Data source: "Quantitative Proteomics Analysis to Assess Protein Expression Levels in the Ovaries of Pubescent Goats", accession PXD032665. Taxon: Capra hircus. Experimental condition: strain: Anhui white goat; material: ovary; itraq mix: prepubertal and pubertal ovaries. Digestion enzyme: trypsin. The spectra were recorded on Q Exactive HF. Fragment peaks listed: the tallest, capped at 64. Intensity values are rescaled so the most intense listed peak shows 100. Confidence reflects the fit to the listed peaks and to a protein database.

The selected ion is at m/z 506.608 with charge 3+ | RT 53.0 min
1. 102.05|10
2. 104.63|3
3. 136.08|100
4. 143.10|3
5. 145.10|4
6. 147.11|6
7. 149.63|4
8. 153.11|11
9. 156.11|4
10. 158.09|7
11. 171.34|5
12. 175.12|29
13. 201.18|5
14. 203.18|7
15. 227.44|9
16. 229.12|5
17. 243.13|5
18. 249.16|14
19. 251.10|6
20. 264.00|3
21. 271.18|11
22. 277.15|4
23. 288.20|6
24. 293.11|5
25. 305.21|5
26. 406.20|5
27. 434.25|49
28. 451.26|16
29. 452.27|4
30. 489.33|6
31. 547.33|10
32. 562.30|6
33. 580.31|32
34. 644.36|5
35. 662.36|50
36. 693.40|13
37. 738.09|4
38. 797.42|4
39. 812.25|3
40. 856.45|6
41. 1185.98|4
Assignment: (itraq8)-ELDYLEYLR 99%
PTMs: an iTRAQ 8-plex tag on the N-terminus; Matched intensity: 79%; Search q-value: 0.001; Stretches of unproven order: none
Peak labels: 102.05 -> E immonium, 136.08 -> Y immonium, 158.09 -> y1-NH3, 175.12 -> y1, 229.12 -> LD internal, 243.13 -> LE internal, 249.16 -> YL-CO internal, 271.18 -> y2-NH3, 277.15 -> YL internal, 288.20 -> y2, 305.21 -> intact tag, 406.20 -> YLE internal, 434.25 -> b1, 451.26 -> y3, 547.33 -> b2, 562.30 -> y4-H2O, 580.31 -> y4, 644.36 -> b3-H2O, 662.36 -> b3, 693.40 -> y5, 856.45 -> y6